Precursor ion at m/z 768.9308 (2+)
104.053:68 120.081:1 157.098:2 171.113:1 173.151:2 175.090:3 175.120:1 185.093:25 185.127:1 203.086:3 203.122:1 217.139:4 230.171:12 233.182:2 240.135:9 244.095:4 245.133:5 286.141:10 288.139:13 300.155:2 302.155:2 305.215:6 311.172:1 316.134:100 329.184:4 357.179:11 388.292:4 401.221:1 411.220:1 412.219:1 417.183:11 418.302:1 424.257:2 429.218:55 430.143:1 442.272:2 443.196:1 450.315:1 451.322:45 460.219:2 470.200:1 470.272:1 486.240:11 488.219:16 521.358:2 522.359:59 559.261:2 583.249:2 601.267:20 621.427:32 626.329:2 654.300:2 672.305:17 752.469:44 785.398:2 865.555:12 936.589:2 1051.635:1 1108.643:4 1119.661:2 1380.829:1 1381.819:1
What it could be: {"(+42.01)-AAMLGDAIMVAK(+304.21)": 0.99}
Mods: acetylation on the N-terminus and a TMTpro tag on K12; Chemical formula: C61[13C]7H118N14[15N]2O19S2; Precursor error: +6.1 ppm; Share of listed intensity explained: 88%; Cleavages seen: 10 of 11; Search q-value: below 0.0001; From protein: Atypical kinase COQ8A, mitochondrial (Coq8a, Q60936); Position in protein: 2-13; Observed mass: 1535.847 Da
Explained peaks: b3+ (316.134); Imm-M (104.053); y2+ (522.359); b4+ (429.218); y1+ (451.322); y4+ (752.469); y3+ (621.427); b2+ (185.093); b6+ (601.267); b7+ (672.305); a3+ (288.139); y5+ (865.555); b5+ (486.240); MLGD internal (417.183); LGDA internal (357.179); LGD internal (286.141); cleaved tag (305.215); ML internal (245.133); y8+ (1108.643); ML-CO internal (217.139); GDA internal (244.095); AM internal (203.086); AM-CO internal (175.090); y6+ (936.589); b7-H2O+ (654.300); a2+ (157.098); MLG internal (302.155); DAI internal (300.155); LG internal (171.113); AI internal (185.127); a4+ (401.221)

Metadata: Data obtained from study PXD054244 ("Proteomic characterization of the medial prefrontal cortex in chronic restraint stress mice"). Sample: Mus musculus. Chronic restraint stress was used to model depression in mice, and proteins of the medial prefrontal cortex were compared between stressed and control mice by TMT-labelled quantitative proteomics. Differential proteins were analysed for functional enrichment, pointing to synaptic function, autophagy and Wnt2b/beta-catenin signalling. Protein cleavage by trypsin. Source instrument: Orbitrap Fusion Lumos.